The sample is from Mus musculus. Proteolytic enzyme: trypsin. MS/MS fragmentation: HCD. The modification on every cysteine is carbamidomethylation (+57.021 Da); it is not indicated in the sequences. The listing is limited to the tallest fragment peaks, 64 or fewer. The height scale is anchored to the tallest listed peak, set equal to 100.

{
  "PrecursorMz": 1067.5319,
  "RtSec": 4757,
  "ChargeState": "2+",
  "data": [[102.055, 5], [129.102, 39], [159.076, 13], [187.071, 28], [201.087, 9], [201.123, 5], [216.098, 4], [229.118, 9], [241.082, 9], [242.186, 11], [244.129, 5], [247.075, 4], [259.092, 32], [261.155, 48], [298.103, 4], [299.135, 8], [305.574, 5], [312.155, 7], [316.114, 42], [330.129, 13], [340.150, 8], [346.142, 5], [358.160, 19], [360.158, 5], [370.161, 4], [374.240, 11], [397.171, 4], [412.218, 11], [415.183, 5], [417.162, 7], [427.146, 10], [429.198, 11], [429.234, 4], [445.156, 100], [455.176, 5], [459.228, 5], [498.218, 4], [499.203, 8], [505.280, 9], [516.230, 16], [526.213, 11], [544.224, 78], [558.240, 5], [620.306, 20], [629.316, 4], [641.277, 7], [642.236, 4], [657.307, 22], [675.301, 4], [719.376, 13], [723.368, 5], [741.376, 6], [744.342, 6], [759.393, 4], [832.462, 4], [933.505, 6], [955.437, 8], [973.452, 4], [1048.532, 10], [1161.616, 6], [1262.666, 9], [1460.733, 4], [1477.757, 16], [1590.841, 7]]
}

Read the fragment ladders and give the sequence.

Precursor neutral mass is 2133.049 Da (m/z 1067.5319, charge state 2+).

y ladder as read from the C-terminus, with water plus a proton (19.018) as the base:
y2 261.155: +242.137 = a gap (could be E + L/I, or K + N, in either order)
y3 374.240: +113.085 = L/I
y4 505.280: +131.040 = M
y5 620.306: +115.026 = D
y6 719.376: +99.070 = V
y7 832.462: +113.086 = L/I
y8 933.505: +101.043 = T
y9 1048.532: +115.027 = D
y10 1161.616: +113.084 = L/I
y11 1262.666: +101.050 = T
y13 1477.757: +215.091 = a gap (could be N + T, or Q + S, in either order)
y14 1590.841: +113.084 = L/I
Delta (MH+ - last y): 543.22 = a stretch of undetermined residues

b-ion ladder, read starting at the N-terminus, from a single proton (1.007):
b? 187.071: +186.064 = a gap (could be W, or A + D, or E + G, in either order)
b? 316.114: +129.043 = E
b? 445.156: +129.042 = E
b? 544.224: +99.068 = V
b? 657.307: +113.083 = L/I
b? 744.342: +87.035 = S
b? 973.452: +229.110 = a gap (could be Q + T, in either order)

b 744.342 plus y 1262.666 differs from the neutral mass plus two protons by 128.06 = Q

These steps get as far as (186.064 Da)EEVLSQTLDTLVDML(242.137 Da), leaving the gaps open. L stands for leucine or isoleucine, which have the same mass.

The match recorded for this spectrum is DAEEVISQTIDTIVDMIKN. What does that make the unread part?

Gap 186.064 -> DA (186.064)
Gap 242.137 -> KN (242.138)
Calculated mass 2133.051 Da; observed 2133.049 Da.

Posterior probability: 99%
Matched peaks:
102.055  imm E
159.076  a2
187.071  b2
201.087  int. AE
201.123  int. IS
216.098  int. SQ
229.118  int. EV
241.082  int. EE-H2O
242.186  int. IK
244.129  y2-NH3
247.075  int. DM
259.092  int. EE
261.155  y2
298.103  b3-H2O
316.114  b3
330.129  int. AEE
340.150  int. EEV-H2O
346.142  int. VDM
358.160  int. EEV
360.158  int. DMI
374.240  y3
417.162  a4
427.146  b4-H2O
429.198  int. AEEV
429.234  int. EVIS
445.156  b4
459.228  int. IVDM
505.280  y4
516.230  a5
526.213  b5-H2O
544.224  b5
620.306  y5
629.316  a6
657.307  b6
719.376  y6
744.342  b7
832.462  y7
933.505  y8
955.437  b9-H2O
973.452  b9
1048.532  y9
1161.616  y10
1262.666  y11
1460.733  y13-NH3
1477.757  y13
1590.841  y14